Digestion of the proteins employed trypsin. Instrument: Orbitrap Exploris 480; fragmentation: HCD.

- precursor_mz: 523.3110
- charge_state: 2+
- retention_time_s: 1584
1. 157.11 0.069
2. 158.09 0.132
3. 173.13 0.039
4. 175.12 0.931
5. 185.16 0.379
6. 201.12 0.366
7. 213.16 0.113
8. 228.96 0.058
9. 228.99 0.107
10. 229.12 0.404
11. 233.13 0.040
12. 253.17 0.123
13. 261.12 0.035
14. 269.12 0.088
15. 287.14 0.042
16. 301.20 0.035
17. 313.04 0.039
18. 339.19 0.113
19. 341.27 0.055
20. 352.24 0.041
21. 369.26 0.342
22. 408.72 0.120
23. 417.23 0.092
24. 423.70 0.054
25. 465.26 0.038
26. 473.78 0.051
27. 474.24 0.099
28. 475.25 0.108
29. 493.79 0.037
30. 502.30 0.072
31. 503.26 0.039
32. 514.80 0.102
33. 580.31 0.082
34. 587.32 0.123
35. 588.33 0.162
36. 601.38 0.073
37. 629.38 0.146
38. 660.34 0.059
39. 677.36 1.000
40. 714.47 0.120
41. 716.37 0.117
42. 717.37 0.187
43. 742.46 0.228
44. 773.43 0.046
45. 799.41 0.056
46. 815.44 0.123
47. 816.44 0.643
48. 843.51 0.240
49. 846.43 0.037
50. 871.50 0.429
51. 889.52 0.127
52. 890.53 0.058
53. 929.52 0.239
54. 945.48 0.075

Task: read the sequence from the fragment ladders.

For precursor m/z 523.3110 and charge 2+: neutral mass 1044.607 Da.

y series, read from the C-terminus, starting from water plus a proton (19.018):
y1 175.12: +156.10 = R
y? 580.31: +405.19 = a gap of unknown composition
y? 677.36: +97.05 = P
Taking the last y ion from MH+ leaves 368.25 = a gap of unknown composition

The b series goes from the N-terminus, and its starting value is a proton (1.007):
b2 213.16: +212.15 = a gap that fits L/I + V (order open)
b3 369.26: +156.10 = R
b5 629.38: +260.12 = a gap that fits L/I + M(+15.99), or P + Y (order open)
b6 742.46: +113.08 = L/I
b7 871.50: +129.04 = E
Subtract the last b ion from the whole peptide (MH+, less water): 156.10 = R

From b 629.38, y 580.31 and the neutral mass: 163.07 = Y

These steps get as far as [gap 212.15]RPYLER, leaving the gaps open. Mass does not tell L from I, so L stands for either.

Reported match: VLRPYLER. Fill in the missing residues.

VL accounts for the 212.15 gap (calc. 212.152).
The whole peptide comes to 1044.608 Da, against 1044.607 measured.

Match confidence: 0.99
Peak annotations: y1 +R 175.12, y4 +YLE 580.31, y5 +P 677.36, y5++ 339.19, y6++ +R 417.23, y7++ +L 473.78, b2 +VL 213.16, b3 +R 369.26, b5 +PY 629.38, b6 +L 742.46, b7 +E 871.50, y1-H2O 157.11, y1-NH3 158.09, y2-NH3 287.14, y5-NH3 660.34, y6-NH3 816.44, y6-NH3++ 408.72, y7-NH3 929.52, y7-NH3++ 465.26, b3-NH3 352.24, a2 185.16, a3 341.27, a5 601.38, a6 714.47, a7 843.51, p-NH3++ 514.80, internal-PY-CO 233.13, internal-PY 261.12
Likely also present: VEVEIANNR (2+), giving b2 229.12, y4 474.24, y5 587.32, y6 716.37, y7 815.44